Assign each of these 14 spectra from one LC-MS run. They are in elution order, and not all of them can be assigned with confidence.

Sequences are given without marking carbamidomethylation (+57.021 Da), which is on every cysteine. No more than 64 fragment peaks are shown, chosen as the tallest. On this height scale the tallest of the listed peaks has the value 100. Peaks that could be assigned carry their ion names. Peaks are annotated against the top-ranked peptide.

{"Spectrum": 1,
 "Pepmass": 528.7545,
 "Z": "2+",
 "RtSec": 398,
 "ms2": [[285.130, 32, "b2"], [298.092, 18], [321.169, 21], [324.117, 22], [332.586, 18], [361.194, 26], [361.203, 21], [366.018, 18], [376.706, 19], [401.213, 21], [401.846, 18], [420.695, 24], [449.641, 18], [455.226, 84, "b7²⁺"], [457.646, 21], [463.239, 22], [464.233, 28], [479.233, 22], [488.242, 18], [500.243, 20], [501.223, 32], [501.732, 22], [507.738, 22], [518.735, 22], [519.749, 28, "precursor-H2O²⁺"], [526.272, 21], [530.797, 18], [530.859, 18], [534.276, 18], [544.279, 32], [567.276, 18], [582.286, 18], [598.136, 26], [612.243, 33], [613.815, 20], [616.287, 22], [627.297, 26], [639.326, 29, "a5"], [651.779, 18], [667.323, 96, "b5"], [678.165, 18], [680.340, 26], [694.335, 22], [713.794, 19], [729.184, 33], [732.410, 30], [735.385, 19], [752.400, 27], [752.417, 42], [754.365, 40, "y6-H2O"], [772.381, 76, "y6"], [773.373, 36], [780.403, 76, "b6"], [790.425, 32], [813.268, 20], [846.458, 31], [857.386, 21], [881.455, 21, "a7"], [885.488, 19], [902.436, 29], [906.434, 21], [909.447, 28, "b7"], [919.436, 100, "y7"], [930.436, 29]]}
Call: HFRPELEE, probability 0.99
Theoretical neutral mass: 1055.5036 Da
Share of listed intensity explained: 33%
Termini: one end was not made by the enzyme
Order taken from the database: R3-E5

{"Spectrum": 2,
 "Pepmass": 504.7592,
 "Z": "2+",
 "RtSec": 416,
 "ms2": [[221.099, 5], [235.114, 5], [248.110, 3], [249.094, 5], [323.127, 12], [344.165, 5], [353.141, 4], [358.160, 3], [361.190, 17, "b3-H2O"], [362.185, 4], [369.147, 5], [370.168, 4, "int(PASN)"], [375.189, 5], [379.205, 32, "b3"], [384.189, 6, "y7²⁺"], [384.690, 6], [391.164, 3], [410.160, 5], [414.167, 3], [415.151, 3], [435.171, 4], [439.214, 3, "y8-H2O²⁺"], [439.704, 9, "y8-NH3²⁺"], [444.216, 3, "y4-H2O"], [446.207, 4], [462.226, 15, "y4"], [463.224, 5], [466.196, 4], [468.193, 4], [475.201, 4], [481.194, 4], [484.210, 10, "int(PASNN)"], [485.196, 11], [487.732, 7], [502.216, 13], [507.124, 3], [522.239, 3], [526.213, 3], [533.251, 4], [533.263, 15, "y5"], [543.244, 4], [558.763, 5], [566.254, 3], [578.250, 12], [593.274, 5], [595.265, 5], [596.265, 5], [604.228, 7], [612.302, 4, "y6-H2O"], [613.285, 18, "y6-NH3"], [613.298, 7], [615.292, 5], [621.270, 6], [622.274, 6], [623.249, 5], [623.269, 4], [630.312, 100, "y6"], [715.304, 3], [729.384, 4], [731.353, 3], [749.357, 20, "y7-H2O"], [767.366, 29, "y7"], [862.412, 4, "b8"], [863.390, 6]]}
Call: LQHPASNNK, probability 0.99
Theoretical neutral mass: 1007.5148 Da
Share of listed intensity explained: 54%
Termini: one end was not made by the enzyme
Order taken from the database: L1-Q2, S6-N8

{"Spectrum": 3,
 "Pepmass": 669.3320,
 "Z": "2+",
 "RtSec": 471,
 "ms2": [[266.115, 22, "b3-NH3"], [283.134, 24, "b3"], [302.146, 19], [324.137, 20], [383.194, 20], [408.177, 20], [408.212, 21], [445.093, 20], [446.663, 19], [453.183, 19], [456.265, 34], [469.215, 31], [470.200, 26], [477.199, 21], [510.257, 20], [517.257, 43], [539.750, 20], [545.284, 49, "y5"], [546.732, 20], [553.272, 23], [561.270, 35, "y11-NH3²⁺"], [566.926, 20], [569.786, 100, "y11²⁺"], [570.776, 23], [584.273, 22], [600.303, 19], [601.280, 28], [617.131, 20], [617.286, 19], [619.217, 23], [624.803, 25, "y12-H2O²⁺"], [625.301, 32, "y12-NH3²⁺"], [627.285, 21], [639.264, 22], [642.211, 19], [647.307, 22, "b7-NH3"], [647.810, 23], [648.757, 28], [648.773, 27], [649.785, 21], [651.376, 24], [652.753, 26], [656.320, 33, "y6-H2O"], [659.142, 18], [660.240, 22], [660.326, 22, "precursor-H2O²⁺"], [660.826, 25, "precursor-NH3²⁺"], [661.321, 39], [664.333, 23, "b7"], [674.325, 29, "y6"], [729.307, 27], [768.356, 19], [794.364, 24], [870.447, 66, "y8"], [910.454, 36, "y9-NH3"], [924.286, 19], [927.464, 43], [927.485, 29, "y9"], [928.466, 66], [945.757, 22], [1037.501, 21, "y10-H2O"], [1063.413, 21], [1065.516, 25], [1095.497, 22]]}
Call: AQT[Dehydrated]QGPVEAETPK, probability 0.40

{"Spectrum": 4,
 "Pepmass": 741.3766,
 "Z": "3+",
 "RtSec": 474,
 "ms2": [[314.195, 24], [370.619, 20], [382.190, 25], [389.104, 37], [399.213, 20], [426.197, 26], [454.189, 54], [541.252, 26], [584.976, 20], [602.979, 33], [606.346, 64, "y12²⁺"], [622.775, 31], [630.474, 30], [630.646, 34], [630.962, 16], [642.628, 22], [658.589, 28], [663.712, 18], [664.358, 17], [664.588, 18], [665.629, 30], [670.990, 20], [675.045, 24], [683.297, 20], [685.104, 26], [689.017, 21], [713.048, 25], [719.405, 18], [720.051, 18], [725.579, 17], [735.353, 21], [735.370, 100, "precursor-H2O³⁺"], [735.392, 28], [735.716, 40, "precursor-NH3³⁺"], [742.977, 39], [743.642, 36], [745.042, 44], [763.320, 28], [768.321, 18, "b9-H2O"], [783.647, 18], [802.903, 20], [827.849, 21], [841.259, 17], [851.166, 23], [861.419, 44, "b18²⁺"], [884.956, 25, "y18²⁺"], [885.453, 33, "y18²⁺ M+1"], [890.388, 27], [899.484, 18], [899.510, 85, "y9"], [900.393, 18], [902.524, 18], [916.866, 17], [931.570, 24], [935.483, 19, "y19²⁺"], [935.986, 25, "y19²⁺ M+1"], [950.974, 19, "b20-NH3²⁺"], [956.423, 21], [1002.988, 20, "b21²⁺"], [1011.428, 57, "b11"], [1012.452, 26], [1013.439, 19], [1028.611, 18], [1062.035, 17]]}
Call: TGGHTSSTGPQPSKPSITPVSAK, probability 0.60

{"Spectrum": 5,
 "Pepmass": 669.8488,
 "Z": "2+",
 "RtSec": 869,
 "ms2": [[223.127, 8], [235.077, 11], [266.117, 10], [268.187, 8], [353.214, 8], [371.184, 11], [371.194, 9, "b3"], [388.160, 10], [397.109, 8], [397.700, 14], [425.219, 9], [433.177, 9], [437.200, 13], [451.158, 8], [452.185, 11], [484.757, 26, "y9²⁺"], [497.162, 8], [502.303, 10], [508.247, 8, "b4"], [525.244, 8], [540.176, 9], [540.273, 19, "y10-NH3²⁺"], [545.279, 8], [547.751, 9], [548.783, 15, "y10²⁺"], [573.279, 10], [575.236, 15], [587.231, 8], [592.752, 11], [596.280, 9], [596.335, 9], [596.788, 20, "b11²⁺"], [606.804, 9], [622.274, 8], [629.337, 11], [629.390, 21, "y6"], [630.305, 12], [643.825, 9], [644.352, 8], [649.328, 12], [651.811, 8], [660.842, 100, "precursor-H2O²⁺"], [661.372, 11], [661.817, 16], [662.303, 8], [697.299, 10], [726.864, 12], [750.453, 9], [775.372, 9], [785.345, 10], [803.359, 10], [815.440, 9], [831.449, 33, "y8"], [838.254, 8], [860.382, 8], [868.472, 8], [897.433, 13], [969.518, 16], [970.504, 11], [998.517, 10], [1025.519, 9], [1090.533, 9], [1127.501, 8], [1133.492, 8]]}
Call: ELQHSDKPVGTK, probability 0.55

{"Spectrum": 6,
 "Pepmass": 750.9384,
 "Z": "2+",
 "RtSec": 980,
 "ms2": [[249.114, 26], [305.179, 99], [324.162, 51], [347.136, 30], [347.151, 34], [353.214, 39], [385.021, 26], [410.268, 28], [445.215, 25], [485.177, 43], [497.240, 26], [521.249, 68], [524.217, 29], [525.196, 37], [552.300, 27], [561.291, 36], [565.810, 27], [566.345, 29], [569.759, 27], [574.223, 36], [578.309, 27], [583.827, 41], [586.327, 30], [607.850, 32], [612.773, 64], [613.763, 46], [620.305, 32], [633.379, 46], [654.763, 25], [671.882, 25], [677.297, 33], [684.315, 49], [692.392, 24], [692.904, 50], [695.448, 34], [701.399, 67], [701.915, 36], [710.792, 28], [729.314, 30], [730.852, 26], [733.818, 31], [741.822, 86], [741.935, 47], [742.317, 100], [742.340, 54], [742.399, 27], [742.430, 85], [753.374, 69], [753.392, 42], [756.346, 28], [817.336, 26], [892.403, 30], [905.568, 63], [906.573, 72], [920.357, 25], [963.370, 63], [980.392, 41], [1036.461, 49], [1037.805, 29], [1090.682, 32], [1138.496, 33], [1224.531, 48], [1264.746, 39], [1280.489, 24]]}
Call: no reliable match

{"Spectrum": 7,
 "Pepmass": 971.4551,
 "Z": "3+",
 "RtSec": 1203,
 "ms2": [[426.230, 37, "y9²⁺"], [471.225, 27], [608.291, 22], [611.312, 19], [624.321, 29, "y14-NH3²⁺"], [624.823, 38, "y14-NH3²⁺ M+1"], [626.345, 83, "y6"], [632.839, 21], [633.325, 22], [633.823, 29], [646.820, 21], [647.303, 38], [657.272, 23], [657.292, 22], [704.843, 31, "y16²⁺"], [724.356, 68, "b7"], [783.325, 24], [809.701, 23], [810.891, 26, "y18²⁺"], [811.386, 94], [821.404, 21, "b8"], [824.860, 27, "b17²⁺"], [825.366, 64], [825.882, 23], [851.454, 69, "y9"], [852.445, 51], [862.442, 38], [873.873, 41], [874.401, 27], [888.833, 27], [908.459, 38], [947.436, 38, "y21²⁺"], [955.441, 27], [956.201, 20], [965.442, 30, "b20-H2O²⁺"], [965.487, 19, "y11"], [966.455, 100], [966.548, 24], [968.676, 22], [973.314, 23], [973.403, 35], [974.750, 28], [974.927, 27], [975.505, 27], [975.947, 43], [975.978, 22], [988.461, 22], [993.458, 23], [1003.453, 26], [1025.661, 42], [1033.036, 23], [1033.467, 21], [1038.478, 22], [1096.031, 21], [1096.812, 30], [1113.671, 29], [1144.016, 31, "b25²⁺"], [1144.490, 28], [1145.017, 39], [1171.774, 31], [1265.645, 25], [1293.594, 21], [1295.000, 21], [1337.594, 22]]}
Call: KPSAPNEPPTTGDPDGSPTTGGPGAPGEVPK, probability 0.90
Theoretical neutral mass: 2911.3836 Da
Share of listed intensity explained: 26%
Termini: one end was not made by the enzyme
Order taken from the database: K1-E7, P9-T10, T11-D13, P14-D15, G16-S17, P18-T20, P23-A25, P26-K31

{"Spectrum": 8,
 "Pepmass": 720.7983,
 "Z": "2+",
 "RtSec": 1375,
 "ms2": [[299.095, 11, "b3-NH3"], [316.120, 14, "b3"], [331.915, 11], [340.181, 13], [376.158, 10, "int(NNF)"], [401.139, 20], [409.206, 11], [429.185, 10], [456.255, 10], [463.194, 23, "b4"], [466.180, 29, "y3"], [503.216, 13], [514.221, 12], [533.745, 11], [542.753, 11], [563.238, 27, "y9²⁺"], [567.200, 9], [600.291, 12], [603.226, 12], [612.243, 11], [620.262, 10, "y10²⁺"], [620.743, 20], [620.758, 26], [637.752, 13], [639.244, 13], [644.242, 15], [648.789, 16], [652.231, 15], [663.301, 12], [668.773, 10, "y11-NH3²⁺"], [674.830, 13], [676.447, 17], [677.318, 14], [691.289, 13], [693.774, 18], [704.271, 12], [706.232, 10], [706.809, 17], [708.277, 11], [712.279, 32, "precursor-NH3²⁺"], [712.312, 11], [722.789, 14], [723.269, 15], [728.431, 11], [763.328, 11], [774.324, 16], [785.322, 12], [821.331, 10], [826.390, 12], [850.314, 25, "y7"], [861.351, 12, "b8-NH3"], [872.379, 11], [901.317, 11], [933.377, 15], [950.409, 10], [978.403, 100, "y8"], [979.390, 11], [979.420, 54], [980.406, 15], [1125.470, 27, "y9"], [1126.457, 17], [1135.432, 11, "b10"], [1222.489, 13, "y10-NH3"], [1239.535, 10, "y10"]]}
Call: SNNFKSAED[Dehydrated]CMR, probability 0.15; else SNNFKS[Dehydrated]AEDCMR, probability 0.15; else SNNFKSAE[Dehydrated]DCMR, probability 0.10

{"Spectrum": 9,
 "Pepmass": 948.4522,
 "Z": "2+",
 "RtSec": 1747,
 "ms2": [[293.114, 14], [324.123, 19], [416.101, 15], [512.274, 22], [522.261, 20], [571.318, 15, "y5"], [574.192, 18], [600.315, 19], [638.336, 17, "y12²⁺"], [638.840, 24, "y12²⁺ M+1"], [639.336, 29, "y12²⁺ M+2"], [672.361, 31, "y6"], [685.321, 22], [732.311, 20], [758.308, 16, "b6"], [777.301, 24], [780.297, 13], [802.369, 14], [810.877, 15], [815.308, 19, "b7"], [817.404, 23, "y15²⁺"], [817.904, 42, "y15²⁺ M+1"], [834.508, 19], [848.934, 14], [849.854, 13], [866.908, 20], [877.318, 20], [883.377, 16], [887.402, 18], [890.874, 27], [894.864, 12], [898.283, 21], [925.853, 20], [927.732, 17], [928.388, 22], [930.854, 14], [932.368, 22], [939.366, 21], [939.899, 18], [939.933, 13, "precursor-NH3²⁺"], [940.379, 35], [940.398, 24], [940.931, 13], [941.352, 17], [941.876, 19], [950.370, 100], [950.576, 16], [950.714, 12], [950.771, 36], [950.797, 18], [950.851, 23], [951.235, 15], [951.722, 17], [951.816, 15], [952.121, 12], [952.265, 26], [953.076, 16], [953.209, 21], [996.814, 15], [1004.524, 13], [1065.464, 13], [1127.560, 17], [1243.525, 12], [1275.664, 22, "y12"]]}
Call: FDTQEHGPQAITGLEPR, probability 0.60

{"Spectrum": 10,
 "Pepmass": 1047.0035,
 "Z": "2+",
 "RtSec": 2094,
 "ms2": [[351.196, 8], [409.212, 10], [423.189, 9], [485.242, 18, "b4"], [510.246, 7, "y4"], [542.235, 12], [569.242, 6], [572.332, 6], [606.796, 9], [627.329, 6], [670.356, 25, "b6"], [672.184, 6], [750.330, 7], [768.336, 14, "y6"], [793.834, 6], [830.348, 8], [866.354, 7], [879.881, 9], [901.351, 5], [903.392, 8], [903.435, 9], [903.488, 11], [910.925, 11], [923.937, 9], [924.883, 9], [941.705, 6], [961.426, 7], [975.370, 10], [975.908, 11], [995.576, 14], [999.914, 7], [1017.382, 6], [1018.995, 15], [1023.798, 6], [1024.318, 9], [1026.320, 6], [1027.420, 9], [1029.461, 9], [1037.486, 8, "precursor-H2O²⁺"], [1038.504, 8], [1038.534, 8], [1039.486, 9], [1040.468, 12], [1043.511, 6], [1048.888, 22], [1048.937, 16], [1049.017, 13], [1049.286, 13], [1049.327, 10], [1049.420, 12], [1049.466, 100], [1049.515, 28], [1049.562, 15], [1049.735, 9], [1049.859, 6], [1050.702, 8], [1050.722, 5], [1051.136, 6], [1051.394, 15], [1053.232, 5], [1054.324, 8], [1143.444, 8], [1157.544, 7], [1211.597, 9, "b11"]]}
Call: FTVHGKPTVEDLEEFSEK at M+1, probability 0.70

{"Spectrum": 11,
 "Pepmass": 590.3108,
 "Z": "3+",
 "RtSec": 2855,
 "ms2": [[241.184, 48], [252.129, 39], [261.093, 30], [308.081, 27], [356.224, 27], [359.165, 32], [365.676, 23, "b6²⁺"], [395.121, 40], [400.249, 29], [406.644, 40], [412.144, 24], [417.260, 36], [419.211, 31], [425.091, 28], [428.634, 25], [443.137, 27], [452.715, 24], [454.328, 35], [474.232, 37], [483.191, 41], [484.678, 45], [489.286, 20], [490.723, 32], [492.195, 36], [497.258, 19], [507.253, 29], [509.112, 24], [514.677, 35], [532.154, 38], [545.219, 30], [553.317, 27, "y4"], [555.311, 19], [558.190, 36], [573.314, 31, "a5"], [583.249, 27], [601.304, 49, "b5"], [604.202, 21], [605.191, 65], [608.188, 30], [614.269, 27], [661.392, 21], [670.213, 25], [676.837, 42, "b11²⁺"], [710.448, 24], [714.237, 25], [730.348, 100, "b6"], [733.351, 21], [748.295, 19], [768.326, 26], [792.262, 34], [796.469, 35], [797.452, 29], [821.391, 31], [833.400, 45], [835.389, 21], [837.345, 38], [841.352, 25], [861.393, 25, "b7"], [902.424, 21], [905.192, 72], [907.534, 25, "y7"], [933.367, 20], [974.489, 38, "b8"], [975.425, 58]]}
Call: REAMLEMLLQHQIR at M+1, probability 0.35

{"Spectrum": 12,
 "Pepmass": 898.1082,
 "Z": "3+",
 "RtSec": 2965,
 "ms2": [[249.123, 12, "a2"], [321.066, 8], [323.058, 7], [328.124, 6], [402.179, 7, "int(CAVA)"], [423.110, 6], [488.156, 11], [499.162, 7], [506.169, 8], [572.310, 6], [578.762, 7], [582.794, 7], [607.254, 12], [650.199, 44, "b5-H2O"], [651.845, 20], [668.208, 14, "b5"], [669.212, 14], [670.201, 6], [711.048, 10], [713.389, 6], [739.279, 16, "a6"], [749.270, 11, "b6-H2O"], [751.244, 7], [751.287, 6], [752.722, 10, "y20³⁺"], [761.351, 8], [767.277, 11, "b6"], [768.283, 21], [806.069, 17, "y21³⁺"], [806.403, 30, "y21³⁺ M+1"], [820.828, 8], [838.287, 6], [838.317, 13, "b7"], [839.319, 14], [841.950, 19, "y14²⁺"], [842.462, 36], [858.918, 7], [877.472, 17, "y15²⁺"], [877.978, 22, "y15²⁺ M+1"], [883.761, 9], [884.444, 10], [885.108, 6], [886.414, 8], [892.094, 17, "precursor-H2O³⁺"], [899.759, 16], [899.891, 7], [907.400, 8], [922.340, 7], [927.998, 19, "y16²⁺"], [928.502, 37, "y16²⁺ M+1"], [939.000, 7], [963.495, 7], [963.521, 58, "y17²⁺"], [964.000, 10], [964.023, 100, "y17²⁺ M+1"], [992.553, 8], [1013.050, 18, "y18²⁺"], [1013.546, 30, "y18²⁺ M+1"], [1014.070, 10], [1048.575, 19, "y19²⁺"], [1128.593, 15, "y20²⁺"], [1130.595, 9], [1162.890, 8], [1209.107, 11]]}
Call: EFCCAVATAPK[Carbamyl]LKPVNSEEMVLR, probability 0.15; else EFCCAVATAPKLK[Carbamyl]PVNSEEMVLR, probability 0.10

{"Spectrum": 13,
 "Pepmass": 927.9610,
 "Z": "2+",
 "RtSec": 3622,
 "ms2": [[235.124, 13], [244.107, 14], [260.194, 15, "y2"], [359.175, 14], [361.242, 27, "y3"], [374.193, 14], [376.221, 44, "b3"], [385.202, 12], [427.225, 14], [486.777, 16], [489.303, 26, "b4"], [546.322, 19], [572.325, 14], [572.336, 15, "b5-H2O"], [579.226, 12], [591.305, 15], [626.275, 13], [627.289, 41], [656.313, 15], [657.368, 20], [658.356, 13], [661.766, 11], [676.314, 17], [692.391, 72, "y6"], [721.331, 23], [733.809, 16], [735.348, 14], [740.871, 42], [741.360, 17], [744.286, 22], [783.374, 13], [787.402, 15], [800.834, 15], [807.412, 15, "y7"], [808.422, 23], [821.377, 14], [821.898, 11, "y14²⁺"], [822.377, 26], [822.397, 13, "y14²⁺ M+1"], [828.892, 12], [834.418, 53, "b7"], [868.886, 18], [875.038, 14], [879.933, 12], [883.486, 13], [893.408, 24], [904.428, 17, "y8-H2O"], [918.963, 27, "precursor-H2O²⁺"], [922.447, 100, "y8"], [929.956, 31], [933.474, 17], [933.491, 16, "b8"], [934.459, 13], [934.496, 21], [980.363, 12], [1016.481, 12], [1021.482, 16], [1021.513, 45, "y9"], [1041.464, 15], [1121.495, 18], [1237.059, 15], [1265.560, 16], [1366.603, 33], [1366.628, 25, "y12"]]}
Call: VLYLTDEVN[Deamidated]DPSFTIK, probability 0.99
Theoretical neutral mass: 1853.9299 Da
Share of listed intensity explained: 38%
Order taken from the database: V1-L2, T5-E7, P11-F13, I15-K16

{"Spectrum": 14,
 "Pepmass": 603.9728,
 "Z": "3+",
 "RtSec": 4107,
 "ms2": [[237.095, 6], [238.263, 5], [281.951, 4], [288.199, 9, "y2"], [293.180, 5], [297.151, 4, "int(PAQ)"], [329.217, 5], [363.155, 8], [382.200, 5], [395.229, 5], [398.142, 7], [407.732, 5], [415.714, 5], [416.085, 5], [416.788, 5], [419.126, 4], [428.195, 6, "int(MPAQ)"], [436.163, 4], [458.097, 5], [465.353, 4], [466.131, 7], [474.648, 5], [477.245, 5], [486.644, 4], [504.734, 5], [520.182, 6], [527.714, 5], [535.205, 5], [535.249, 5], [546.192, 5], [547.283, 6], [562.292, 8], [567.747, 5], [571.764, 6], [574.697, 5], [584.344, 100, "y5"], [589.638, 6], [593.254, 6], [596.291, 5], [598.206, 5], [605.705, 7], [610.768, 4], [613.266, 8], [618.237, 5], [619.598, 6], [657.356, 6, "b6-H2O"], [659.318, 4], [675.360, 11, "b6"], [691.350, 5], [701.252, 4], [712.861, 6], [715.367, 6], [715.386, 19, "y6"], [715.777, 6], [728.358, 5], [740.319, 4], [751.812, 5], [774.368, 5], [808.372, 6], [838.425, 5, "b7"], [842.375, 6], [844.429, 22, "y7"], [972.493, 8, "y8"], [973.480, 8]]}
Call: LLFSDVYQEMPAQLR, probability 0.60; else LIFSDVYQEMPAQLR, probability 0.25

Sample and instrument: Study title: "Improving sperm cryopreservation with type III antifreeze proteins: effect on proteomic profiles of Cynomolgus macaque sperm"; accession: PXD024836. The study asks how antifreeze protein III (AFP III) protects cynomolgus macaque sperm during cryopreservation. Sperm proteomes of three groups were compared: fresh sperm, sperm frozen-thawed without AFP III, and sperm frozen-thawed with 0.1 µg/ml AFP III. Sample conditions: organism: Macaca fascicularis; material: sperm. Proteins were digested with trypsin. Note that the instrument was timsTOF Pro.